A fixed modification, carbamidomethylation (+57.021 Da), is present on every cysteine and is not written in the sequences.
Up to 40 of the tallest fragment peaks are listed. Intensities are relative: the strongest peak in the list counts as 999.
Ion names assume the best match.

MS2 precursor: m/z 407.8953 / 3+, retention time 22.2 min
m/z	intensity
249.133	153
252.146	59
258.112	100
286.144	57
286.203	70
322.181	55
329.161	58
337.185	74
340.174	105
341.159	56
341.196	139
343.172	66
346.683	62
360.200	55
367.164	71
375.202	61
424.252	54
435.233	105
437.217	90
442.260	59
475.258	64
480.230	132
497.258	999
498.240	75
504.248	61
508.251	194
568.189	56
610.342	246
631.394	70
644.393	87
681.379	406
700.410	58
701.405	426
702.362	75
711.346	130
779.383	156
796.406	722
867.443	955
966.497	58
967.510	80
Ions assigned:
360.200  y3 +GQR
497.258  y4 +H
249.133  y4++
610.342  y5 +I
681.379  y6 +A
341.196  y6++
796.406  y7 +D
867.443  y8 +A
343.172  y3-NH3
480.230  y4-NH3
779.383  y7-NH3
437.217  int DAIH
Peptide call: AALVADAIHGQR - 0.99
Mods: none
Calculated mass: 1220.6626 Da
Mass error: +1.2 ppm
Matched intensity: 62%
Backbone bonds with an ion: 6 of 11
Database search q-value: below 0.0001
Protein: Chemotaxis protein CheA (cheAI, A0A0H3C5E9)
Position in protein: 692-703
Observed mass: 1220.664 Da
Stretches of unproven order: A1-V4, G10-R12

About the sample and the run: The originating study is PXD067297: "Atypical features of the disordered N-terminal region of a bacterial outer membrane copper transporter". Species sampled: Caulobacter vibrioides NA1000. Recorded for this sample: strain: NA1000; medium: PYE. The proteins underwent trypsin digestion. The mass spectrometer used for acquisition was timsTOF Pro.